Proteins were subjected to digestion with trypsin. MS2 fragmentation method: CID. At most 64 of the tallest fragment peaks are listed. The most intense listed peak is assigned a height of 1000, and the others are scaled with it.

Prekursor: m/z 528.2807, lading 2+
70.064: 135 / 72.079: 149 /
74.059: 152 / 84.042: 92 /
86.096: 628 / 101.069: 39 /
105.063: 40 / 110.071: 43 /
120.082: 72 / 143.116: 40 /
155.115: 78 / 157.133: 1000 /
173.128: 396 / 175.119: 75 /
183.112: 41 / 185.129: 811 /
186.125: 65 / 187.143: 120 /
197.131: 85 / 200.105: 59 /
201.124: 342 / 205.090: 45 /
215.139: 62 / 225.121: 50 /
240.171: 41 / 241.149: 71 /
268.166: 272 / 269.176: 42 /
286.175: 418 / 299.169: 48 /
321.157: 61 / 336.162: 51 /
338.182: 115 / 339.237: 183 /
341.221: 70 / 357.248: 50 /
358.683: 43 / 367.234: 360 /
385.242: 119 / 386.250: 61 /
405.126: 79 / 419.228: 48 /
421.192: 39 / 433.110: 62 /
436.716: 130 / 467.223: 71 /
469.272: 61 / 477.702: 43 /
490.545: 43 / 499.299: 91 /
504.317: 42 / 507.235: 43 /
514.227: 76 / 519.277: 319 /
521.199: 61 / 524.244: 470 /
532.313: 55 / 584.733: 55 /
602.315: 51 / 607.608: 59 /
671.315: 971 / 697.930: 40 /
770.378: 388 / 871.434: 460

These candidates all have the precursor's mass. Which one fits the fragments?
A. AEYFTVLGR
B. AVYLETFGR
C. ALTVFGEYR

It is C, ALTVFGEYR.

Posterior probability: 0.99
Assigned peaks: 72.079: immonium V; 74.059: immonium T; 86.096: immonium L/I; 120.082: immonium F; 157.133: a2; 173.128: int. TV-CO; 175.119: y1; 183.112: int. TV-H2O; 185.129: b2; 187.143: int. LT-CO; 201.124: int. TV; 215.139: int. LT; 268.166: b3-H2O; 286.175: b3; 321.157: y2-NH3; 336.162: y5++; 338.182: y2; 357.248: a4; 367.234: b4-H2O; 385.242: b4; 467.223: y3; 504.317: a5; 519.277: p-H2O++; 524.244: y4; 532.313: b5; 671.315: y5; 770.378: y6; 871.434: y7